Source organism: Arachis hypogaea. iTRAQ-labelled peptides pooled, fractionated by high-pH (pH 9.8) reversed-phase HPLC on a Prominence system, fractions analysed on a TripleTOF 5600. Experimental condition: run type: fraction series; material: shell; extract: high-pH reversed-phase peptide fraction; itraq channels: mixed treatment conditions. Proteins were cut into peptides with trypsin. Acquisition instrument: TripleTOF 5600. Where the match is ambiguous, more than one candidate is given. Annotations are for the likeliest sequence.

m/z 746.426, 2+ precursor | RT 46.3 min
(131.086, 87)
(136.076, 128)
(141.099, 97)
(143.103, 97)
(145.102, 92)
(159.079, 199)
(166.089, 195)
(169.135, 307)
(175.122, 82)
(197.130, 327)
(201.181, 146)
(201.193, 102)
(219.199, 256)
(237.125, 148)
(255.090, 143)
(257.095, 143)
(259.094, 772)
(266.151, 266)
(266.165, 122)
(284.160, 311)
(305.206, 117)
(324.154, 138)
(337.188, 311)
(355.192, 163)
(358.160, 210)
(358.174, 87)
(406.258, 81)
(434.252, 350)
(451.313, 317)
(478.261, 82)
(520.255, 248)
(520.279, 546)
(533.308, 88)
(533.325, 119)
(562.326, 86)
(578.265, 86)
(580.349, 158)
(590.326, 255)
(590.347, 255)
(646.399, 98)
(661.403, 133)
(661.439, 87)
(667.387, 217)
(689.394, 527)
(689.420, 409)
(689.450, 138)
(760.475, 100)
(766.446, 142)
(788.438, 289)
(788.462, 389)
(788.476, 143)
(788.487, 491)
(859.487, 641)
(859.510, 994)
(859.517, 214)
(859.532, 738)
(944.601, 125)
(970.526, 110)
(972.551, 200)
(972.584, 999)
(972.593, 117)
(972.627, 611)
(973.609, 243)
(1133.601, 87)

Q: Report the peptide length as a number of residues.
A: It has 12 residues.

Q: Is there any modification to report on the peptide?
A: Reportable modification: yes; an iTRAQ 8-plex tag on the N-terminus.

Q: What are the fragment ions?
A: {"y1": 166.09, "y2": 237.13, "y3": 324.15, "a1": 406.26, "b1": 434.25, "y5": 520.28, "b2": 533.33, "b3": 590.35, "b4": 689.42, "b5": 788.49, "b6": 859.52, "b7": 972.59}

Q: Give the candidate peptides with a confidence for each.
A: [iTRAQ8plex]-EVGVVAIPVSAF
How sure: 0.99